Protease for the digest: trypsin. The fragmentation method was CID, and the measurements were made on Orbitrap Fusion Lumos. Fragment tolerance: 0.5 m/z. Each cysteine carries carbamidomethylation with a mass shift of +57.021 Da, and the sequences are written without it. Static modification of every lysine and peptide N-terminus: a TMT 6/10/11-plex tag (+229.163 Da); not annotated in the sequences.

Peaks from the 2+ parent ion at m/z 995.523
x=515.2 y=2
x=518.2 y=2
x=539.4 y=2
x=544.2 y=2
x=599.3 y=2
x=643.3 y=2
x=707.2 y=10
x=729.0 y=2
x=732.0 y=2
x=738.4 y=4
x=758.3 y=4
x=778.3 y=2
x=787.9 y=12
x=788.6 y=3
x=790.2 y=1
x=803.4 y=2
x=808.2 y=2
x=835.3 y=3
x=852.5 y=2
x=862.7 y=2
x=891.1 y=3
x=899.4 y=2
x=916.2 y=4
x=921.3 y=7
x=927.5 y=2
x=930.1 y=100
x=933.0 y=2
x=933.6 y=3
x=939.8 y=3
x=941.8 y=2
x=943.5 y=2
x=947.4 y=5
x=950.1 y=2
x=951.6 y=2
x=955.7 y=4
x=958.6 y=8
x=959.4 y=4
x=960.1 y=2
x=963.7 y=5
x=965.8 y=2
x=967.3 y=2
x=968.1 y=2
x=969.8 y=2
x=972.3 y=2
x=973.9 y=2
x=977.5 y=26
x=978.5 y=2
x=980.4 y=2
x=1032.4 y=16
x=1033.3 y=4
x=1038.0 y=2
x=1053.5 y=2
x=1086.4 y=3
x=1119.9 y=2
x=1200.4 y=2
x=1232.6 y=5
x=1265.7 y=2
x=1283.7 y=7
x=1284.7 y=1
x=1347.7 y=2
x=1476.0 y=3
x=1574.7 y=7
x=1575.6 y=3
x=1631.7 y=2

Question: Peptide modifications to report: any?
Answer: No modifications to list.

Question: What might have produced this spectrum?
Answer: AENYPEVSIDQVGQVL [very strong]

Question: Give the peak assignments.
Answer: y5+ 515.2, b3+ 544.2, b4+ 707.2, y7+ 758.3, b6-NH3+ 916.2, b6+ 933.6, y9+ 958.6, y9+ iso1 959.4, b7+ 1032.4, b7+ iso1 1033.3, b9+ 1232.6, y12+ 1283.7, y12+ iso1 1284.7, b12+ 1574.7, b12+ iso1 1575.6

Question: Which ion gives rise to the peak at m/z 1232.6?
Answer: Peak m/z 1232.6 -> b9+: the first 9 residues (AENYPEVSI), charge 1+.

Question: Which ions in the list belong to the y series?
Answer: y5, y7, y9 and y12.

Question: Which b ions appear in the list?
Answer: b3, b4, b6, b7, b9 and b12.